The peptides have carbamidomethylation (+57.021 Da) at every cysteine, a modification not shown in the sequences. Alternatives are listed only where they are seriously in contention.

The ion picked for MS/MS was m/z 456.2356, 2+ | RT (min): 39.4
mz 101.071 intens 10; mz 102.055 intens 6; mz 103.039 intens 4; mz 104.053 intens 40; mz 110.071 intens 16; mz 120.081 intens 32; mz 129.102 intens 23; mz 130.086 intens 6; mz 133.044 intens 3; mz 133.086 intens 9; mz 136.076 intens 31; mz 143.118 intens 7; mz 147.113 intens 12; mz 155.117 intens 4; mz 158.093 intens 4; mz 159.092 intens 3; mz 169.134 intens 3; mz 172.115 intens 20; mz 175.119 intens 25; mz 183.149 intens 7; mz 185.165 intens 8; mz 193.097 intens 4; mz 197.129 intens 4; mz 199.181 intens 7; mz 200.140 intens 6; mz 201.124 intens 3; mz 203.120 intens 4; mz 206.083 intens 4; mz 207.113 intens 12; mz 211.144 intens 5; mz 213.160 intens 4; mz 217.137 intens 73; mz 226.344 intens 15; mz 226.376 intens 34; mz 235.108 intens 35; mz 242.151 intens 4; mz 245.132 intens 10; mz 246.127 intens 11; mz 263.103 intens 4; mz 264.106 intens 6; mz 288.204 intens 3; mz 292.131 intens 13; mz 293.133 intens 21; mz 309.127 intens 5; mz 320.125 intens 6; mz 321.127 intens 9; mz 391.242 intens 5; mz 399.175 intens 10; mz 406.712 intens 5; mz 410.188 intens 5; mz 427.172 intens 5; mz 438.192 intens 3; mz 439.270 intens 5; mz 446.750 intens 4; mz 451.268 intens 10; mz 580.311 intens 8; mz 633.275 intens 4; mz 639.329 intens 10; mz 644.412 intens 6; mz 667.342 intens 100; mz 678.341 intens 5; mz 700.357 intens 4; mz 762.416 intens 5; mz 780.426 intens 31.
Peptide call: MLSEYLR, 0.99
PTMs: none; Elemental formula: C40H66N10O12S; Precursor error: -1.7 ppm; Share of listed intensity explained: 44%; Backbone bonds with an ion: 6 of 6; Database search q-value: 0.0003; Neutral mass: 910.457 Da
Identified fragments: 667.342 [y5] | 217.137 [a2] | 104.053 [imm. M] | 780.426 [y6] | 136.076 [imm. Y] | 175.119 [y1] | 451.268 [y3] | 245.132 [b2] | 580.311 [y4] | 102.055 [imm. E] | 762.416 [y6-H2O] | 158.093 [y1-NH3] | 288.204 [y2] | 201.124 [int LS]

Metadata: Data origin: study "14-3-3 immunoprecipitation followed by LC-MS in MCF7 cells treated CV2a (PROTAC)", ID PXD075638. Organism of origin: Homo sapiens. The sample: strain: MCF7; material: cells; extract: pan-14-3-3 immunoprecipitation. Enzyme used for proteolysis: trypsin. Peptides were fragmented with HCD and the spectra were recorded on Orbitrap Exploris 480.